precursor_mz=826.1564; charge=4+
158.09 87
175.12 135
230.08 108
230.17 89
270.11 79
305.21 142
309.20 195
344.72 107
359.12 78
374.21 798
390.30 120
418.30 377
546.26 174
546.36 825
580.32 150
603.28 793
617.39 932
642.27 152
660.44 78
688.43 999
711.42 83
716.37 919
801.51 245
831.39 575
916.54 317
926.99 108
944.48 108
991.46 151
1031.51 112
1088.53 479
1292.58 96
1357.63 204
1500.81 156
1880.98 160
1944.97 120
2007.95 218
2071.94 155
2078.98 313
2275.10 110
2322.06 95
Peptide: [TMTpro]-LQAALDNEAGGRPAM[Oxidation]EPGN[Deamidated]GSLDLGGDAAGR
Reliability: 65%
Competing matches: [TMTpro]-LQAALDNEAGGRP[Oxidation]AMEPGN[Deamidated]GSLDLGGDAAGR (30%)
Same sequence; the site is what is uncertain.
Source protein: Heterogeneous nuclear ribonucleoprotein U (Hnrnpu, Q8VEK3)
Protein's organism: Mus musculus
Observed mass: 3300.596 Da
Peak annotations for the first candidate: y1 at 175.12 | y4 at 374.21 | y6 at 546.26 | y7 at 603.28 | y8 at 716.37 | y9 at 831.39 | y10 at 944.48 | y11 at 1031.51 | y12 at 1088.53 | y15 at 1357.63 | y22 at 2071.94 | b1 at 418.30 | b2 at 546.36 | b3 at 617.39 | b4 at 688.43 | b5 at 801.51 | b6 at 916.54 | b12 at 1500.81 | b16 at 1944.97 | y1-17 at 158.09 | y22-64 at 2007.95 | y23-64 at 2078.98 | y25-64 at 2322.06 | b16-64 at 1880.98 | a1 at 390.30 | a4 at 660.44 | internal-DN at 230.08 | internal-PGN[Deamidated] at 270.11 | internal-DNE at 359.12 | cleaved tag at 305.21

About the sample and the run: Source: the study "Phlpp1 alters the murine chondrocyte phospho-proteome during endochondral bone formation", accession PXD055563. The sample derives from Mus musculus. Conditions of this sample: material: chondrocytes; extract: total protein (unenriched); fraction: 05. Proteins were digested with trypsin. Acquisition was done on Orbitrap Fusion Lumos.